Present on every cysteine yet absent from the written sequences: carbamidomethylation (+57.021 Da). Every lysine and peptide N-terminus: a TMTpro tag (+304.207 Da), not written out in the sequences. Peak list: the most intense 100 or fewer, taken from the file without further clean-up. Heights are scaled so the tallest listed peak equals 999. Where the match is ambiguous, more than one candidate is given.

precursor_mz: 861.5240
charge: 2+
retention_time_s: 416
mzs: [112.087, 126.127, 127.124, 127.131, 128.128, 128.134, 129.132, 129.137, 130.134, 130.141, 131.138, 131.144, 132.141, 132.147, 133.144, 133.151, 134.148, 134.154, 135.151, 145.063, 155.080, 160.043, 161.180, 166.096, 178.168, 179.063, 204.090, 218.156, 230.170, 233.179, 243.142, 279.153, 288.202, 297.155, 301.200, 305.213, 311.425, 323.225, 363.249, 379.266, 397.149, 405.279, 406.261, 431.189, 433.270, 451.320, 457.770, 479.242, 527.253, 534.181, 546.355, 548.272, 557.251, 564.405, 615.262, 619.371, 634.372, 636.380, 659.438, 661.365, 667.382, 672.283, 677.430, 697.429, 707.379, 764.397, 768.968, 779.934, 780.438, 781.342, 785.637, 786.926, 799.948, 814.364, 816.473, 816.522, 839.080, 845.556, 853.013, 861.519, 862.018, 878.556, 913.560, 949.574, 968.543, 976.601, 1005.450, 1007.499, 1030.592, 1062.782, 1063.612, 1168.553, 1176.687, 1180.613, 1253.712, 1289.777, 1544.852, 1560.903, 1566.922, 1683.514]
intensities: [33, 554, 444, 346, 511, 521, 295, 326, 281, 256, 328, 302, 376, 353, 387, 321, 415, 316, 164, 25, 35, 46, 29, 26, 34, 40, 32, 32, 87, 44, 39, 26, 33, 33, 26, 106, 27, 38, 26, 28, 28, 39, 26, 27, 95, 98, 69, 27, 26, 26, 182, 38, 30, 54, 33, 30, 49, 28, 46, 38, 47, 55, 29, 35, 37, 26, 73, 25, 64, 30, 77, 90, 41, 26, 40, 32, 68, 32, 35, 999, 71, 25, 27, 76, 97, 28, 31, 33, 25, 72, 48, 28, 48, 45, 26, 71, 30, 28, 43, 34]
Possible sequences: {"QLLGGAGEQLK": "99%"}
Precursor mass error: +0.1 ppm
Bonds covered: 7 of 10
Protein match: Myosin-14 (MYH14, Q7Z406)
Specificity: one end was not made by the enzyme
Residues whose order the peaks leave open: A6-E8
Peak assignments:
m/z 126.127: tag reporter
m/z 127.124: tag reporter
m/z 127.131: tag reporter
m/z 128.128: tag reporter
m/z 128.134: tag reporter
m/z 129.132: tag reporter
m/z 129.137: tag reporter
m/z 130.134: tag reporter
m/z 130.141: tag reporter
m/z 131.138: tag reporter
m/z 131.144: tag reporter
m/z 132.141: tag reporter
m/z 132.147: tag reporter
m/z 133.144: tag reporter
m/z 133.151: tag reporter
m/z 134.148: tag reporter
m/z 134.154: tag reporter
m/z 135.151: tag reporter
m/z 305.213: cleaved tag
m/z 405.279: a1
m/z 433.270: b1
m/z 451.320: y1
m/z 546.355: b2
m/z 564.405: y2
m/z 636.380: y10-H2O++
m/z 659.438: b3
m/z 853.013: prec-NH3++
m/z 861.519: prec++
m/z 862.018: prec++ isotope
m/z 949.574: y6
m/z 1030.592: b8
m/z 1063.612: y8
m/z 1176.687: y9
m/z 1253.712: b10-H2O
m/z 1289.777: y10

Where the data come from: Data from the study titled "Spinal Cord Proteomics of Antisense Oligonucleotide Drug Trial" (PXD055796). Biological source: Homo sapiens. Proteolysis: trypsin. Acquisition details: instrument Orbitrap Astral, fragmentation HCD.